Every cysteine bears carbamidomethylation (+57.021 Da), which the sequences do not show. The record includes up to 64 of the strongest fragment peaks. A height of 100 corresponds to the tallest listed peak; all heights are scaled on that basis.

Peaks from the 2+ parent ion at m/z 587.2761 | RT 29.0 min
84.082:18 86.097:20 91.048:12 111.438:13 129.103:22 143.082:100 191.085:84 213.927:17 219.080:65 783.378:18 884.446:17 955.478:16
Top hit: SMATTGYSDLK (fairly high, 90%)
Chemical formula: C49H80N12O19S
Theoretical neutral mass: 1172.5383 Da
Mass error: -0.6 ppm
Intensity explained: 65%
Measured neutral mass: 1172.538 Da
Residues the ladder does not order: S1-M2, T5-K11
Ion assignments: y7 (783.378), y8 (884.446), y9 (955.478), b2 (219.080), y1-H2O (129.103), a2 (191.085), immonium K-NH3 (84.082), immonium L/I (86.097)

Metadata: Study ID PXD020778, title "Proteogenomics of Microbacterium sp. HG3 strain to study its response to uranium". Organism: Microbacterium sp. Sample details: strain: HG3. Protein cleavage by trypsin. The peptides were measured on Q Exactive HF.